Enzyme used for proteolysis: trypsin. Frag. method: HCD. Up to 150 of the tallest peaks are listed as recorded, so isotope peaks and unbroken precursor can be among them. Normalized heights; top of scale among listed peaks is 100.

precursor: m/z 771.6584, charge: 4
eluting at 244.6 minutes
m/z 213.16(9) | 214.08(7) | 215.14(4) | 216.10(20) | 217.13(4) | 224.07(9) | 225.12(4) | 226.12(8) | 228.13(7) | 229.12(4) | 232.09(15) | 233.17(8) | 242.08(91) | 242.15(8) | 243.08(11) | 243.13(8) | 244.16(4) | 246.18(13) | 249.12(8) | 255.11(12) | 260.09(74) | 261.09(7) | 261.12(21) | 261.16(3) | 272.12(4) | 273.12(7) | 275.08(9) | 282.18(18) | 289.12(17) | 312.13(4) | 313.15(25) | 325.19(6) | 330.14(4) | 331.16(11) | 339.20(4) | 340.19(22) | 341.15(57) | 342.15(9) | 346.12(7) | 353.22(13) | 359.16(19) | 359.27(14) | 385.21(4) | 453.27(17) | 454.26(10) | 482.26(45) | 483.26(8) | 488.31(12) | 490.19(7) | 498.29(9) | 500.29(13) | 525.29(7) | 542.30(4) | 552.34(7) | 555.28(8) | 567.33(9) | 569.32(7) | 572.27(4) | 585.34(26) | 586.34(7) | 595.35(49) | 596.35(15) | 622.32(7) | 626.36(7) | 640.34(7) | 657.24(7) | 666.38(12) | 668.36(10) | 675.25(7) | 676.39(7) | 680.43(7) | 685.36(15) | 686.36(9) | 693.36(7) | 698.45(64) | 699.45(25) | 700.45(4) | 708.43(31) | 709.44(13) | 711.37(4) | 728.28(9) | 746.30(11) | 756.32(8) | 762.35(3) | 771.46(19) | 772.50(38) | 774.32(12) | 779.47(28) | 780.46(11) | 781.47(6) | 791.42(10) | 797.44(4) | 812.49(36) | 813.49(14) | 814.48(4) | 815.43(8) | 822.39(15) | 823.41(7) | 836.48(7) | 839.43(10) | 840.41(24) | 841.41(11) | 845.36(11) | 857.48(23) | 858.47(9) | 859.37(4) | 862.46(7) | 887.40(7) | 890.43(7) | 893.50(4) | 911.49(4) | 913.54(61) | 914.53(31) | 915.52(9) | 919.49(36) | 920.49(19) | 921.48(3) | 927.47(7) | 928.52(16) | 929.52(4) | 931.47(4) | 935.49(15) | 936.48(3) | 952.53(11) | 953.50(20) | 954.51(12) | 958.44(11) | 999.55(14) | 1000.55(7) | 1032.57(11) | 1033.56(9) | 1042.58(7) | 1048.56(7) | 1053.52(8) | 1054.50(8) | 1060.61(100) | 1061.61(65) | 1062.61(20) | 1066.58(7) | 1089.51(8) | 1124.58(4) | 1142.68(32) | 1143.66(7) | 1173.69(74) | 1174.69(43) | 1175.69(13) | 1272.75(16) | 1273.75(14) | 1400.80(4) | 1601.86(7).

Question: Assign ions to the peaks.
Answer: 1060.61 is y9 | 242.08 is b3-H2O | 1173.69 is y10 | 260.09 is b3 | 1061.61 is y9 13C | 698.45 is y6 | 913.54 is y8 | 341.15 is b4-H2O | 595.35 is int PLAAEI | 482.26 is int PLAAE | 1174.69 is y10 13C | 812.49 is y7 | 914.53 is y8 13C | 699.45 is y6 13C | 313.15 is int TNP | 840.41 is b9 | 340.19 is int PLE | 216.10 is int SQ | 1062.61 is y9 13C2 | 953.50 is b10 | 359.16 is b4 | 282.18 is int PLA | 453.27 is int PLEI | 1272.75 is y11 | 935.49 is b10-H2O | 232.09 is a3 | 596.35 is int PLAAEI 13C | 822.39 is b9-H2O | 813.49 is y7 13C | 1273.75 is y11 13C | 359.27 is y3 | 1175.69 is y10 13C2 | 353.22 is int PLAA | 246.18 is y2 | 488.31 is y4 | 954.51 is b10 13C | 255.11 is int GSQ-H2O | 243.08 is b3-H2O 13C | 841.41 is b9 13C | 331.16 is a4 | 213.16 is int VI | 275.08 is int GGC(+57.02) | 342.15 is b4-H2O 13C | 249.12 is int FT | 243.13 is int EI | 242.15 is int LAG | 483.26 is int PLAAE 13C | 680.43 is y6-H2O | 273.12 is int GSQ | 640.34 is b7 | 622.32 is b7-H2O | 552.34 is int PLEIV | 693.36 is b8-H2O | 1066.58 is b11 | 346.12 is int AGGC(+57.02) | 1048.56 is b11-H2O | 261.09 is b3 13C | 228.13 is int QV | 325.19 is int NPL | 215.14 is int EI-CO | 1400.80 is y12 | 272.12 is int AAE | 225.12 is int EI-H2O | 330.14 is int GGSQ | 385.21 is int LAAE | 711.37 is b8 | 936.48 is b10-H2O 13C

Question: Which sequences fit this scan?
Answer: DGSVPLAAEILAGGC(+57.02)AGGSQVIFTNPLEIVK - 0.99

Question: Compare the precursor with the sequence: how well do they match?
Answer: With a calculated m/z of 771.6575, the error comes to +1.2 ppm.

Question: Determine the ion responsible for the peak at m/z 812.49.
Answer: The ion at m/z 812.49 is y7, corresponding to the last 7 residues (NPLEIVK), charge 1+.

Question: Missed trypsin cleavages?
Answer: Zero missed sites.

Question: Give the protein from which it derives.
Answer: Electrogenic aspartate/glutamate antiporter SLC25A13, mitochondrial (SLC25A13, Q9UJS0), residues 423 to 453.